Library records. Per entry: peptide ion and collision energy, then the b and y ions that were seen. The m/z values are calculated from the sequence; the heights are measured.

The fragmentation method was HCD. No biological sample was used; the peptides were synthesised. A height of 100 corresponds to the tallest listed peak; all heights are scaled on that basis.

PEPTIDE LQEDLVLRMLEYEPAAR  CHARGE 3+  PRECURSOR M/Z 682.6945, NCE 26
175.119 1 y1
207.627 1 y4++
242.150 25 b2
353.680 1 y6++
371.193 4 b3
414.246 13 y4
484.282 4 b8++
486.219 3 b4
543.289 3 y5
549.802 2 b9++
599.304 1 b5
606.344 2 b10++
618.314 5 y10++
670.866 3 b11++
674.856 11 y11++
698.372 1 b6
706.352 8 y6
724.390 12 y12++
752.397 1 b12++
780.932 11 y13++
816.919 1 b13++
835.394 8 y7
838.445 21 y14++
902.967 100 y15++
948.479 1 y8
966.996 8 y16++
1079.519 1 y9
1098.598 1 b9
1211.682 1 b10
1340.724 1 b11

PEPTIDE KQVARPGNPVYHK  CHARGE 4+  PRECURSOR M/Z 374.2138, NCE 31
142.589 1 y2++
147.113 6 y1
224.121 1 y3++
257.161 2 b2
284.172 18 y2
292.187 1 b5++
322.182 6 y5++
356.229 1 b3
369.224 10 b7++
379.203 1 y6++
426.246 100 b8++
447.235 38 y3
449.914 1 b12+++
474.772 5 b9++
546.303 6 y4
569.809 2 y10++
583.367 2 b5
643.356 3 y5
737.442 1 b7
851.485 3 b8
911.473 1 y8

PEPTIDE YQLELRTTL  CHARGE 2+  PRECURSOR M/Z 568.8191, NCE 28
132.102 2 y1
233.150 2 y2
292.129 44 b2
334.197 1 y3
402.224 1 b6++
405.213 5 b3
423.258 1 y7++
452.748 1 b7++
487.287 2 y8++
490.298 7 y4
503.272 1 b8++
534.256 2 b4
603.382 18 y5
732.425 32 y6
803.441 1 b6
845.509 100 y7
904.489 2 b7
973.568 7 y8
1005.536 2 b8

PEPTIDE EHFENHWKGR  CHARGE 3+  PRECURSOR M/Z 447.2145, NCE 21
175.119 2 y1
232.140 2 y2
267.109 20 b2
273.661 6 y4++
342.190 7 y5++
360.235 11 y3
397.664 4 b6++
399.212 12 y6++
414.177 2 b3
463.733 17 y7++
537.267 100 y8++
546.315 13 y4
605.797 2 y9++
794.322 2 b6

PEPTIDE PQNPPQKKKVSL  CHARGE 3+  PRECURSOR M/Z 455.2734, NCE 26
132.102 7 y1
219.134 19 y2
226.119 45 b2
318.202 2 y3
340.162 26 b3
351.747 6 y6++
437.214 11 b4
446.297 4 y4
464.303 15 y8++
512.829 81 y9++
523.809 6 b9++
534.267 4 b5
569.851 100 y10++
573.343 19 b10++
574.392 13 y5
616.859 13 b11++
633.880 55 y11++
662.326 4 b6
702.487 13 y6
830.546 3 y7
927.599 8 y8
1024.651 7 y9

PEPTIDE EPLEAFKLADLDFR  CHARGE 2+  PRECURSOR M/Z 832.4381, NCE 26
175.119 5 y1
227.103 1 b2
322.187 100 y2
340.187 4 b3
437.214 4 y3
469.229 6 b4
489.274 1 y8++
540.266 9 b5
550.298 28 y4
562.809 1 y9++
598.327 6 y10++
662.848 8 y11++
665.325 11 y5
687.335 8 b6
719.390 11 y12++
736.362 24 y6
767.917 40 y13++
815.430 7 b7
849.446 36 y7
928.514 9 b8
977.541 25 y8
999.551 3 b9
1114.578 11 b10
1124.610 22 y9
1195.647 18 y10
1227.662 1 b11
1324.690 21 y11
1342.689 18 b12
1437.774 2 y12

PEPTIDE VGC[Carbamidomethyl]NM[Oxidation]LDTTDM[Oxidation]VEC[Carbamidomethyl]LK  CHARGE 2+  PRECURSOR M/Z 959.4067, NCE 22
147.113 16 y1
260.197 15 y2
317.128 9 b3
420.228 36 y3
431.171 6 b4
549.270 40 y4
578.206 24 b5
648.339 15 y5
691.290 28 b6
795.374 20 y6
801.346 16 y13++
806.317 43 b7
881.362 51 y14++
907.365 9 b8
909.872 38 y15++
910.401 44 y7
1011.449 43 y8
1112.496 66 y9
1123.439 7 b10
1227.523 100 y10
1270.475 6 b11
1340.607 61 y11
1369.543 17 b12
1487.643 15 y12
1498.586 19 b13
1601.686 9 y13

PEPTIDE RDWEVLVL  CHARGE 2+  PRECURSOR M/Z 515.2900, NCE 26
132.102 15 y1
231.170 20 y2
294.132 1 b4++
343.666 6 b5++
344.254 1 y3
400.208 8 b6++
449.743 2 b7++
587.257 9 b4
686.326 51 b5
799.410 100 b6
898.478 29 b7

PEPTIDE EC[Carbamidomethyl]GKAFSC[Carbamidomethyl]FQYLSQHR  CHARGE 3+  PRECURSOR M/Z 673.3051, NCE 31
175.119 65 y1
264.138 11 y4++
290.081 14 b2
312.178 18 y2
402.212 9 y6++
440.236 12 y3
466.241 7 y7++
527.268 99 y4
640.353 94 y5
803.416 100 y6
836.407 9 y13++
864.917 21 y14++
931.474 51 y7
940.365 10 b8
1078.543 16 y8
1087.434 9 b9

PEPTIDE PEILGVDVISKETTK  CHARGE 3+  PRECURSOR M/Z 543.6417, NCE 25
147.113 26 y1
227.103 72 b2
340.187 31 b3
347.193 6 y6++
403.735 20 y7++
453.269 51 y8++
453.271 51 b4
478.251 15 y4
510.782 12 y9++
560.316 12 y10++
588.827 53 y11++
645.369 79 y12++
693.378 58 y6
701.911 100 y13++
724.388 39 b7
766.432 58 y14++
806.462 21 y7
823.456 14 b8
1020.557 10 y9

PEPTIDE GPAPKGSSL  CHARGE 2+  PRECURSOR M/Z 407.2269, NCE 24
132.102 20 y1
155.081 48 b2
219.134 9 y2
226.119 40 b3
294.671 5 y6++
306.166 1 y3
323.171 1 b4
330.190 3 y7++
341.680 2 b8++
378.716 20 y8++
491.282 4 y5
588.335 100 y6
595.320 9 b7
659.372 60 y7
682.352 34 b8

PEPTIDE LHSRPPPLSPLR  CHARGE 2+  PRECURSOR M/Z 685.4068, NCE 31
175.119 54 y1
251.150 48 b2
338.182 8 b3
344.698 3 b6++
385.256 6 y3
393.224 3 b7++
472.288 4 y4
493.283 3 b9++
494.283 59 b4
516.819 4 y9++
541.809 3 b10++
560.335 9 y10++
598.351 4 b11++
779.477 6 y7
876.530 100 y8
898.526 7 b8
985.558 10 b9
1195.695 15 b11

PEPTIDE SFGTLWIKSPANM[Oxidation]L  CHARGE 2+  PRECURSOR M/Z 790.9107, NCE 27
235.108 56 b2
279.137 50 y2
292.129 28 b3
393.177 91 b4
393.180 91 y3
464.217 5 y4
506.261 37 b5
538.284 3 y9++
561.270 93 y5
594.824 3 b11++
594.826 3 y10++
648.302 52 y6
651.846 8 b12++
673.860 2 y12++
692.340 33 b6
725.363 17 b13++
747.395 2 y13++
776.397 89 y7
805.424 22 b7
889.481 86 y8
933.519 3 b8
1020.551 26 b9
1075.560 100 y9
1117.604 2 b10
1188.641 42 b11
1188.645 42 y10
1289.692 4 y11
1302.684 13 b12
1346.714 11 y12

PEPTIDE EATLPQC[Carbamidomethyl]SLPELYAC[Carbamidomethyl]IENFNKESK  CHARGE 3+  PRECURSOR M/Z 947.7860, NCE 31
147.113 5 y1
201.087 31 b2
234.145 17 y2
302.135 100 b3
363.187 9 y3
415.219 5 b4
433.722 3 y7++
491.282 11 y4
498.243 3 y8++
554.785 3 y9++
605.325 16 y5
634.801 5 y10++
670.319 7 y11++
751.851 5 y12++
752.394 14 y6
808.393 5 y13++
866.437 28 y7
921.441 46 y15++
977.983 9 y16++
995.479 34 y8
1000.477 2 b9
1021.499 10 y17++
1097.530 3 b10
1101.514 20 y18++
1108.563 20 y9
1165.543 6 y19++
1214.070 67 y20++
1268.594 24 y10
1270.612 10 y21++
1339.631 33 y11
1502.694 21 y12
1502.720 21 b13
1615.778 7 y13
1744.821 2 y14
1841.874 40 y15